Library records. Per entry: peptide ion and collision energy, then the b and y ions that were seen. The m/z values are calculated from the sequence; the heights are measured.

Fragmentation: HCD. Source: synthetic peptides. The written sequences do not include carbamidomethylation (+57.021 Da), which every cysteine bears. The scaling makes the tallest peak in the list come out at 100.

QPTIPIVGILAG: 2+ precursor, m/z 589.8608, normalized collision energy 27
806.477 ... 100 b8
919.561 ... 94 b9
147.076 ... 19 y2
260.160 ... 13 y3
440.250 ... 10 b4
650.387 ... 8 b6
749.456 ... 7 b7
1032.645 ... 6 b10

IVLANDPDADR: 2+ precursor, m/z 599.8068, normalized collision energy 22
986.454 ... 100 y9
213.160 ... 87 b2
493.731 ... 86 y9(2+)
873.370 ... 56 y8
802.333 ... 53 y7
573.263 ... 48 y5
326.244 ... 32 b3
688.290 ... 18 y6
397.281 ... 15 b4
543.265 ... 13 y10(2+)
626.351 ... 11 b6
1085.522 ... 7 y10
511.324 ... 5 b5
175.119 ... 3 y1
361.183 ... 3 y3
401.670 ... 3 y7(2+)
437.188 ... 2 y8(2+)
290.146 ... 2 y2
476.210 ... 2 y4
723.404 ... 1 b7
838.430 ... 1 b8
1024.495 ... 1 b10

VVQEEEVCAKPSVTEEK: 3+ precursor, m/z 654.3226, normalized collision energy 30
881.912 ... 100 y15(2+)
817.883 ... 85 y14(2+)
789.399 ... 53 y7
753.361 ... 49 y13(2+)
199.144 ... 43 b2
147.113 ... 38 y1
688.840 ... 36 y12(2+)
624.319 ... 32 y11(2+)
931.446 ... 32 y16(2+)
276.155 ... 29 y2
574.784 ... 28 y10(2+)
1148.562 ... 22 y10
917.494 ... 16 y8
395.203 ... 15 y7(2+)
327.203 ... 12 b3
506.246 ... 11 y4

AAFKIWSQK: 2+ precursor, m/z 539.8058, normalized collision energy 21
468.769 ... 100 y7(2+)
661.367 ... 73 y5
548.283 ... 40 y4
147.113 ... 34 y1
789.462 ... 33 y6
936.530 ... 31 y7
362.203 ... 22 y3
504.287 ... 21 y8(2+)
932.499 ... 20 b8
717.408 ... 19 b6
395.235 ... 19 y6(2+)
290.150 ... 10 b3
804.440 ... 9 b7
143.081 ... 9 b2
418.245 ... 8 b4